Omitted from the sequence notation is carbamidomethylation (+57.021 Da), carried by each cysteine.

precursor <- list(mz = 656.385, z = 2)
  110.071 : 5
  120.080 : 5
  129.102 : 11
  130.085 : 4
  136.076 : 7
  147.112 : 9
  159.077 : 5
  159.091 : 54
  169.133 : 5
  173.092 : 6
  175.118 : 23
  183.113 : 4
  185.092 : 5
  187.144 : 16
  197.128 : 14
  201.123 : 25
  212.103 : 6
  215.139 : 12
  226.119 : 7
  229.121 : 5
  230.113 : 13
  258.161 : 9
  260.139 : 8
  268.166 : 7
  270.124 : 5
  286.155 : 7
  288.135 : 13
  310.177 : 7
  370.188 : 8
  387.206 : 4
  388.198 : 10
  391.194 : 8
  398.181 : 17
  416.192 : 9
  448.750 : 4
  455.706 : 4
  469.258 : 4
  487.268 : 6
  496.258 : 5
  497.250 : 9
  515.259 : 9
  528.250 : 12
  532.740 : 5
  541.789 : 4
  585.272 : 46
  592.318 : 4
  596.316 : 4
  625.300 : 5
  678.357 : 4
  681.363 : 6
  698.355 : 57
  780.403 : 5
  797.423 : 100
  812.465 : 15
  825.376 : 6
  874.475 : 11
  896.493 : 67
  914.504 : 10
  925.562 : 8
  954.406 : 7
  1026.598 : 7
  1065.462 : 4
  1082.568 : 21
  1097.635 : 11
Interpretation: LTATIFNYLKK (0.90)
Intensity explained: 14%
Protein: Alpha-2-macroglobulin like 1 (A2ML1, F1MB32)
Organism: Bos taurus
Order not fixed by the main ion series: L1-T2, T4-I5, F6-K10
Peak annotations:
  110.071 : 5 unassigned
  120.080 : 5 F immonium
  129.102 : 11 y1-18
  130.085 : 4 y1-17
  136.076 : 7 Y immonium
  147.112 : 9 y1
  159.077 : 5 unassigned
  159.091 : 54 unassigned
  169.133 : 5 unassigned
  173.092 : 6 unassigned
  175.118 : 23 unassigned
  183.113 : 4 unassigned
  185.092 : 5 unassigned
  187.144 : 16 a2
  197.128 : 14 b2-18
  201.123 : 25 unassigned
  212.103 : 6 unassigned
  215.139 : 12 b2
  226.119 : 7 unassigned
  229.121 : 5 unassigned
  230.113 : 13 unassigned
  258.161 : 9 unassigned
  260.139 : 8 unassigned
  268.166 : 7 b3-18
  270.124 : 5 unassigned
  286.155 : 7 unassigned
  288.135 : 13 unassigned
  310.177 : 7 unassigned
  370.188 : 8 unassigned
  387.206 : 4 unassigned
  388.198 : 10 unassigned
  391.194 : 8 unassigned
  398.181 : 17 unassigned
  416.192 : 9 unassigned
  448.750 : 4 unassigned
  455.706 : 4 unassigned
  469.258 : 4 unassigned
  487.268 : 6 unassigned
  496.258 : 5 unassigned
  497.250 : 9 unassigned
  515.259 : 9 unassigned
  528.250 : 12 unassigned
  532.740 : 5 unassigned
  541.789 : 4 unassigned
  585.272 : 46 unassigned
  592.318 : 4 unassigned
  596.316 : 4 unassigned
  625.300 : 5 unassigned
  678.357 : 4 unassigned
  681.363 : 6 unassigned
  698.355 : 57 unassigned
  780.403 : 5 unassigned
  797.423 : 100 unassigned
  812.465 : 15 y6
  825.376 : 6 unassigned
  874.475 : 11 unassigned
  896.493 : 67 unassigned
  914.504 : 10 unassigned
  925.562 : 8 unassigned
  954.406 : 7 unassigned
  1026.598 : 7 y8
  1065.462 : 4 unassigned
  1082.568 : 21 unassigned
  1097.635 : 11 y9

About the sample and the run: organism=Bos taurus. Recorded for this sample: strain: Holstein; material: rumen epithelium. The peptides result from digestion with trypsin. Mass spectrometer: Q Exactive HF. Fragmentation method: HCD.